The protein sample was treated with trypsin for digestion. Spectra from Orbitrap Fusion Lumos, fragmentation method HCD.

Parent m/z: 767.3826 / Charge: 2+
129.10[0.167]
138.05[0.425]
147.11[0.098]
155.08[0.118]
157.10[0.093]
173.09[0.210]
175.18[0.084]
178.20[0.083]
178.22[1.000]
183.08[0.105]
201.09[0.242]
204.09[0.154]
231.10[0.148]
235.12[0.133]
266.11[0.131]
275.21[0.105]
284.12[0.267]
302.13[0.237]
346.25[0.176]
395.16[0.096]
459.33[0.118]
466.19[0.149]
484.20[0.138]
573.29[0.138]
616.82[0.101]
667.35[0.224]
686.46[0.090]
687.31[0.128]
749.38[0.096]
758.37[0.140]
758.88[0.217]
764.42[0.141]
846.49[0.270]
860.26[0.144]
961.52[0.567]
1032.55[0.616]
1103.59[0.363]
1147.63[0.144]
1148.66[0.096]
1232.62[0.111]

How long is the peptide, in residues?
Residues: 14.

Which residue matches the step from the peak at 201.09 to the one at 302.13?
The two peaks differ by 101.04; this matches threonine (T), residue mass 101.05.

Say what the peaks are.
147.11: y1 +K
275.21: y2 +K
346.25: y3 +A
459.33: y4 +L
686.46: y6 +NL
846.49: y7 +C[+57.0215]
961.52: y8 +N[+0.9840]
1032.55: y9 +A
1103.59: y10 +A
1232.62: y11 +E
616.82: y11²⁺
667.35: y12²⁺ +T
201.09: b2 +EA
302.13: b3 +T
129.10: y1-H2O
183.08: b2-H2O
284.12: b3-H2O
484.20: b5-H2O
173.09: a2
758.37: p-H2O²⁺
758.88: p-NH3²⁺
231.10: internal-TE

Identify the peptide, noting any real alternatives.
* EATEAAN[+0.9840]C[+57.0215]NLLAKK	99%

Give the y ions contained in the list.
y1, y2, y3, y4, y6, y7, y8, y9, y10, y11 and y12.

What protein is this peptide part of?
Alpha-2-HS-glycoprotein (EGK_11811, G7MJ30), residues 213 to 226 (shared; other genes: 1).

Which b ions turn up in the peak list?
b2 and b3.

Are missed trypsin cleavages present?
1, namely after K13.